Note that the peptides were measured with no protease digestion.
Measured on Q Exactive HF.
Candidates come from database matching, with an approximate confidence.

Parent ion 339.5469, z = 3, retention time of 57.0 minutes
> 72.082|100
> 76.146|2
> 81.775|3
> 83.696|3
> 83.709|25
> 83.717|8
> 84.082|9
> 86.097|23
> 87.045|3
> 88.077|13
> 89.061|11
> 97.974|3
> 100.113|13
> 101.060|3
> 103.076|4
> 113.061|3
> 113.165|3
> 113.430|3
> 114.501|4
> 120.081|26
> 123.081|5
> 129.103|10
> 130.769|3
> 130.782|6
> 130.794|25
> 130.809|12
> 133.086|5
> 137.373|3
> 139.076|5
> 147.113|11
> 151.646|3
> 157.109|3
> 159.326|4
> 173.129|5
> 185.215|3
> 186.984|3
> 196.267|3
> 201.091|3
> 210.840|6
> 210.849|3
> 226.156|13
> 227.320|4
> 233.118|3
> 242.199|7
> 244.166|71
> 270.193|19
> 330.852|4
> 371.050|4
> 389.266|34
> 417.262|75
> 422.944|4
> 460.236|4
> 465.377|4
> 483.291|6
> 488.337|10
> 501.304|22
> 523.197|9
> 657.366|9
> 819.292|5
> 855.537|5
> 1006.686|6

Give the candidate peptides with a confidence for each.
RLFVGSIPK
Reliability: very high
Competing matches: -

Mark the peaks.
y1+ 147.113; y2+ 244.166; y5+ 501.304; b2+ 270.193; b3+ 417.262; y1-H2O+ 129.103; y2-H2O+ 226.156; y5-H2O+ 483.291; a2+ 242.199; a3+ 389.266; immonium V 72.082; immonium K-NH3 84.082; immonium L/I 86.097; immonium F 120.081

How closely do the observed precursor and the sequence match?
The m/z calculates to 339.5466, so the error is +1.0 ppm.

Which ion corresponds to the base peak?
m/z 72.082 is assigned as immonium V, that is, the immonium ion of valine.

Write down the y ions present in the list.
y1, y2 and y5.

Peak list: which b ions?
b2 and b3.